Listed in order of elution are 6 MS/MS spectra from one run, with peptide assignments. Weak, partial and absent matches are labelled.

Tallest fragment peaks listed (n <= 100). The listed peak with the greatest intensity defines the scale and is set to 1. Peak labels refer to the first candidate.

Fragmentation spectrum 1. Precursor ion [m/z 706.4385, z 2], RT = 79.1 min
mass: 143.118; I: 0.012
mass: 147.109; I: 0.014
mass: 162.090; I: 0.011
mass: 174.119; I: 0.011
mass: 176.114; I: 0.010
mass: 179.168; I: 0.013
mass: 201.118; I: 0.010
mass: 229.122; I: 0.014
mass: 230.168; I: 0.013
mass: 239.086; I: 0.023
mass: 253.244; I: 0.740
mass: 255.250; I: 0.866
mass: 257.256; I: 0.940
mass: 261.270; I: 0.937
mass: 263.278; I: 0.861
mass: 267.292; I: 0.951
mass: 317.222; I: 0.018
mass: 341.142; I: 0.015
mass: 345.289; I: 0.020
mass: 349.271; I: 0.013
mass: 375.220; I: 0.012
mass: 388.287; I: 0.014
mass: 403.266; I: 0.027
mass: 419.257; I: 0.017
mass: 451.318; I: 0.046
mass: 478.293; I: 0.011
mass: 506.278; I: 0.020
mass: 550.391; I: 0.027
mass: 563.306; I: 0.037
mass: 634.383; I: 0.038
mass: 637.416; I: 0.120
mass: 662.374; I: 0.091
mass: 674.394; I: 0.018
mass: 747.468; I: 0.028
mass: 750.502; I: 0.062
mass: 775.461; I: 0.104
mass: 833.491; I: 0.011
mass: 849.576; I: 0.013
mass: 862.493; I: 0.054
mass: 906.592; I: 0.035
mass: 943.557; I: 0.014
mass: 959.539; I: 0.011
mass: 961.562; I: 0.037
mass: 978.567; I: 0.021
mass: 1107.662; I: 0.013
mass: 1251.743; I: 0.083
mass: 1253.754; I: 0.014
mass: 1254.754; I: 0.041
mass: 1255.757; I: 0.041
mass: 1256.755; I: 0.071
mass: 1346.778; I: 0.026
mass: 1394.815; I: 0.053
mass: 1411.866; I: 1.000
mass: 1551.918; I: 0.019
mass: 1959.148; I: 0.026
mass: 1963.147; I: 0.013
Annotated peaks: 419.257 b1; 451.318 y1; 478.293 a2; 550.391 y2; 563.306 b3; 634.383 a4; 637.416 y3; 662.374 b4; 747.468 a5; 750.502 y4; 775.461 b5; 849.576 y5; 862.493 b6; 906.592 y6; 943.557 b7-H2O; 961.562 b7; 1411.866 parent
Possible peptides: {"[TMTpro]-NSGVISVK[TMTpro]": "high"}

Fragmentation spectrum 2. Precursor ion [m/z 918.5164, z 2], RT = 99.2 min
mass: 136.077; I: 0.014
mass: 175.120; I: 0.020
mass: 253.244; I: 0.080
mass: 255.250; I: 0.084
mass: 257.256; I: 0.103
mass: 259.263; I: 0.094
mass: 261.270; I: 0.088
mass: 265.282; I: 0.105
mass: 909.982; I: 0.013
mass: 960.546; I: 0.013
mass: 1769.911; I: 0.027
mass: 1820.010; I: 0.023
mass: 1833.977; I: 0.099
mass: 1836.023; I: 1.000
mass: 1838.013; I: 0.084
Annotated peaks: 136.077 imm. Y; 175.120 y1; 960.546 b7; 1836.023 parent
Possible peptides: {"[TMTpro]-AGQGTLQPSLYQIR": "low"}

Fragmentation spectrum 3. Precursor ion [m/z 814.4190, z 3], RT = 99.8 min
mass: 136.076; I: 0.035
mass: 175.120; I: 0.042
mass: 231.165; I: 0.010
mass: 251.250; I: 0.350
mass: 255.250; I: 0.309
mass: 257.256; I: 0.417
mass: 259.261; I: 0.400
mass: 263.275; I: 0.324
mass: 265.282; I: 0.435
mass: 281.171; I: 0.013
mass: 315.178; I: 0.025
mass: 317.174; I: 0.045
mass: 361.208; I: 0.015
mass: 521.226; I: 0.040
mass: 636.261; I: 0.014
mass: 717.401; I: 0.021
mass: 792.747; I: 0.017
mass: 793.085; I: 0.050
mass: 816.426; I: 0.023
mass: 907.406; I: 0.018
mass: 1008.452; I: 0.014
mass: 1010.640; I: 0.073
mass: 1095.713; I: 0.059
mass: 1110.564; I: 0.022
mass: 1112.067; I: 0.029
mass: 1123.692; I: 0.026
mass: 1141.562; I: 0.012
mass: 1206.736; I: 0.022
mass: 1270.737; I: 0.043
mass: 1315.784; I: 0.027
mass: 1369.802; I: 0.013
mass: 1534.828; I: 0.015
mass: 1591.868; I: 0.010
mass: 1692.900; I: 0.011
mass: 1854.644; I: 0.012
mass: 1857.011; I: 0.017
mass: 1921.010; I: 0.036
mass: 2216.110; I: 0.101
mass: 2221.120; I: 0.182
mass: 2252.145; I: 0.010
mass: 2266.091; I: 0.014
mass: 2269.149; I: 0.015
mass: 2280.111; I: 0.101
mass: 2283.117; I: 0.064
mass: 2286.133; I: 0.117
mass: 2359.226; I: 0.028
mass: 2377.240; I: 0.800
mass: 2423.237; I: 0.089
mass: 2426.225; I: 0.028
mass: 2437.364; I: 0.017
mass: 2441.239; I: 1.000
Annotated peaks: 136.076 imm. Y; 175.120 y1; 521.226 y3; 636.261 y4; 717.401 b7++; 793.085 parent-CH4SO+++; 907.406 y7; 1008.452 y8; 1123.692 b5; 1206.736 b6-CH4SO; 1270.737 b6; 1534.828 b8; 1591.868 b9; 1692.900 b10; 1857.011 b12-CH4SO; 1921.010 b12; 2441.239 parent
Possible peptides: {"[TMTpro]-K[TMTpro]GTDIM[Oxidation]YTGTIDC[Carbamidomethyl]WR": "high"}

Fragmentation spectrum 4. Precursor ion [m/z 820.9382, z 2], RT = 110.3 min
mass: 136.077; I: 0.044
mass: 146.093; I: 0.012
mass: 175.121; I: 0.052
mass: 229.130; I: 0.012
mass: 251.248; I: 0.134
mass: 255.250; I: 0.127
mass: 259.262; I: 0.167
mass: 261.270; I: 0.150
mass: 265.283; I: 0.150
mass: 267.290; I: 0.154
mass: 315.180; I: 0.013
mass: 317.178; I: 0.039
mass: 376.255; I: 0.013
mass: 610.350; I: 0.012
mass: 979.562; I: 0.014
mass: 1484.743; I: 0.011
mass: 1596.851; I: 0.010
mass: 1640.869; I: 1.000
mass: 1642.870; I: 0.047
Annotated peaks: 136.077 imm. Y; 175.121 y1; 229.130 y2-NH3; 376.255 b1; 610.350 b3; 979.562 b6; 1640.869 parent
Possible peptides: {"[TMTpro]-AYAQQLTEWAR": "high"}

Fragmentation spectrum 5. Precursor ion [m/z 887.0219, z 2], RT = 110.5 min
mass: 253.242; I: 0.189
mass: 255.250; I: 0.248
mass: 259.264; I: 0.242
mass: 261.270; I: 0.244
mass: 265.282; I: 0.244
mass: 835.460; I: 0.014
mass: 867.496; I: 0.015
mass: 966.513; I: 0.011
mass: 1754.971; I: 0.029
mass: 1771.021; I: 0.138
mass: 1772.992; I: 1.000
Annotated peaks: 966.513 b6
Possible peptides: {"[TMTpro]-LQAGEYVSLGK[TMTpro]": "low"}

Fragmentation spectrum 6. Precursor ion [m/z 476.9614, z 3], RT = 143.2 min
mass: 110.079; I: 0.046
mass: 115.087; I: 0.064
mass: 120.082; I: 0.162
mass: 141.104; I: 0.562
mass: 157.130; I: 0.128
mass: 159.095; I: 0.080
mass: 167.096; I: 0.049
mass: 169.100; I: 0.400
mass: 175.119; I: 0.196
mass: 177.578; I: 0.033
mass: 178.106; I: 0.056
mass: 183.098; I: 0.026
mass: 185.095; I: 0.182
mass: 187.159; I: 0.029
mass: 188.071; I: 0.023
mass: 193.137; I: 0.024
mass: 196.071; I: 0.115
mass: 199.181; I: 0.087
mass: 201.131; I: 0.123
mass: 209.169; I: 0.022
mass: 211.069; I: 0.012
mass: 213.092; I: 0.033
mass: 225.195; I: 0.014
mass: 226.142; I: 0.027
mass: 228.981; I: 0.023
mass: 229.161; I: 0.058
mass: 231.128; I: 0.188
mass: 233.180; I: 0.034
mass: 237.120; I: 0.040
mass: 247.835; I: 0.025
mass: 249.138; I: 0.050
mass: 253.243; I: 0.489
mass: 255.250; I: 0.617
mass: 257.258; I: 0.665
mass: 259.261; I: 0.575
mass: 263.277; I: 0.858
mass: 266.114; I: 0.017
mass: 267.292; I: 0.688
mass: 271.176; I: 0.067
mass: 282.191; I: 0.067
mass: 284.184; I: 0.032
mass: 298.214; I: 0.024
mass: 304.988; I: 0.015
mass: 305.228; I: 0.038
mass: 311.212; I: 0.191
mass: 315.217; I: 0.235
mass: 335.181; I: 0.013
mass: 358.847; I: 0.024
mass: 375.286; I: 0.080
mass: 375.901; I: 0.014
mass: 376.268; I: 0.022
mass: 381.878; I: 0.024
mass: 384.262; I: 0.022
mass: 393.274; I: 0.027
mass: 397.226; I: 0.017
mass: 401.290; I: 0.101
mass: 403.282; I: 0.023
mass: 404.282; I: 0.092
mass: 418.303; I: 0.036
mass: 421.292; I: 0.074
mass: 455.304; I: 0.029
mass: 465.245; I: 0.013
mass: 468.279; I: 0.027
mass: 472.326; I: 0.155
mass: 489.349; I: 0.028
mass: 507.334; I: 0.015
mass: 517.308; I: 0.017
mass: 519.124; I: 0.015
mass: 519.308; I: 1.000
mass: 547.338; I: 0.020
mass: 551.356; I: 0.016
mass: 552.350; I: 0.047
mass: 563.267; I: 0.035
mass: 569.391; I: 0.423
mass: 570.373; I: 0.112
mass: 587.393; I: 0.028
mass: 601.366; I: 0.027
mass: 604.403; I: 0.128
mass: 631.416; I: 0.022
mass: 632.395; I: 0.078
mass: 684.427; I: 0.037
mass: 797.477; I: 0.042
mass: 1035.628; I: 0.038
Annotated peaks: 175.119 y1; 271.176 y2-NH3; 384.262 y3-NH3; 401.290 y3; 404.282 b1; 455.304 y4-NH3; 472.326 y4; 519.308 b2; 552.350 y5-NH3; 604.403 a3; 632.395 b3; 797.477 y7
Possible peptides: {"[TMTpro]-VDILDPALLR": "very high"}

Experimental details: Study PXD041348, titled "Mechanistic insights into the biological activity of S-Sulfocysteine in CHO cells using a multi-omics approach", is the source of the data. Sampled organism(s): Cricetulus griseus. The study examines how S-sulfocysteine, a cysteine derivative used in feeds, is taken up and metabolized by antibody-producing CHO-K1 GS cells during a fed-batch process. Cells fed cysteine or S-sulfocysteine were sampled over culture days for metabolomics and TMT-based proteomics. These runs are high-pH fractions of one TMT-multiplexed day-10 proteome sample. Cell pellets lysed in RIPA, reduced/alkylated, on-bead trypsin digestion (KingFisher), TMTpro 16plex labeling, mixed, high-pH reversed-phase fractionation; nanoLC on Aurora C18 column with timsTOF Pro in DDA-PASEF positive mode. Sample details: run type: fraction series; strain: CHO-K1 GS; material: cells; extract: tryptic peptides, high pH reversed-phase fraction; fraction: fraction 3. Digestion enzyme: trypsin. Data were collected on timsTOF Pro.